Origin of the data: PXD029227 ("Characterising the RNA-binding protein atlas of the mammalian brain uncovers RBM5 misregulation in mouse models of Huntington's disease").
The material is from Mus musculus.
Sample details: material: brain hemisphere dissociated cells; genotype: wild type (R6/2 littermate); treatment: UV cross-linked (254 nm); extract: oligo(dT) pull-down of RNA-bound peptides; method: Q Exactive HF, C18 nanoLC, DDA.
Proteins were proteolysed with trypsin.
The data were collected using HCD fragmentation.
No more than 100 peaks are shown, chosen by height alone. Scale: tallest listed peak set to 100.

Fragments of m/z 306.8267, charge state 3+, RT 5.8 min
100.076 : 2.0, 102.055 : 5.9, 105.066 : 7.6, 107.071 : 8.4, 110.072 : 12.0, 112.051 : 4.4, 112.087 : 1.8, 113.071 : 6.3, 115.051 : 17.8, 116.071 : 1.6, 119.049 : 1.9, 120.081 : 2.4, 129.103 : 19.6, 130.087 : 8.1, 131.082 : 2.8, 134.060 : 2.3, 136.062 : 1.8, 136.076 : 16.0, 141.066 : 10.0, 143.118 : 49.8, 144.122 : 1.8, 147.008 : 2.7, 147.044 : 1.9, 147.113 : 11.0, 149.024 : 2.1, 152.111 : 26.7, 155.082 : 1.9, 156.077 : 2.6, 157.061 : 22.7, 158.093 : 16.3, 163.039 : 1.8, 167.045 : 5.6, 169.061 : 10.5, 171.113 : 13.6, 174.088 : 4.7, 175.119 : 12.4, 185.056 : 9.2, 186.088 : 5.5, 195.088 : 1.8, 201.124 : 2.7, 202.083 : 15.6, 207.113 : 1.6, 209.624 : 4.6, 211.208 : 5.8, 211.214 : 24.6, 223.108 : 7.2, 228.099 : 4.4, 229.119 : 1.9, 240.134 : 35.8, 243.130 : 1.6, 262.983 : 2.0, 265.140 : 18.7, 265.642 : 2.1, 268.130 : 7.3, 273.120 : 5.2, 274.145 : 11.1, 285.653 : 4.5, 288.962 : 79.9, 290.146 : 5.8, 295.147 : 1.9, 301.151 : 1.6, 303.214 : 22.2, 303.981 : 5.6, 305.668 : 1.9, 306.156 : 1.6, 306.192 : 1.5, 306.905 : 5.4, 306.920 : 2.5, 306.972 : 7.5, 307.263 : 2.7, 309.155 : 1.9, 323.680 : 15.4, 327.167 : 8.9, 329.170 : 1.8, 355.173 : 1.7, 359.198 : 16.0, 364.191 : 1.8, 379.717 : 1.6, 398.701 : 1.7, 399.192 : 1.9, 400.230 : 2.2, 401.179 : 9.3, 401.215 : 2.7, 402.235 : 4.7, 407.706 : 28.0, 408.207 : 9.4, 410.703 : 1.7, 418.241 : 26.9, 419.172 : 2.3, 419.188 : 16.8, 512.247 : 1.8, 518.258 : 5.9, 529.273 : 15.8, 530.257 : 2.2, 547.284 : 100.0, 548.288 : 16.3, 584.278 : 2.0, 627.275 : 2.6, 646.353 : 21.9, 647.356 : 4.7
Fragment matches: 147.113: y1 +K, 303.214: y2 +R, 152.111: y2(2+), 418.241: y3 +D, 209.624: y3(2+), 547.284: y4 +E, 274.145: y4(2+), 646.353: y5 +V, 323.680: y5(2+), 359.198: y6(2+) +A, 202.083: b2 +SN, 273.120: b3 +A, 129.103: y1-H2O, 130.087: y1-NH3, 400.230: y3-H2O, 401.215: y3-NH3, 529.273: y4-H2O, 530.257: y4-NH3, 265.140: y4-H2O(2+), 407.706: y7-NH3(2+), 185.056: b2-NH3, 174.088: a2, 301.151: p-NH3(3+), 143.118: internal AV-CO, 158.093: internal NA-CO, 171.113: internal AV, 186.088: internal NA, 201.124: internal VE-CO, 229.119: internal VE, 401.179: internal EDR, 102.055: E immonium, 112.087: R-NH3 immonium, 144.122: internal AV-CO iso1, 265.642: y4-H2O(2+) iso1, 408.207: y7-NH3(2+) iso1, 548.288: y4 iso1, 647.356: y5 iso1
Proposed peptide: SNAVEDRK
Confidence: 99%
Formula: C36H63N13O15
Monoisotopic mass: 917.4567 Da
Precursor mass error: +1.8 ppm
Explained intensity: 55%
Bond coverage: 6 of 7
Source protein: CUGBP Elav-like family member 2 (Celf2, Q9Z0H4)
Protein's organism: Mus musculus
Residues whose order the peaks leave open: S1-N2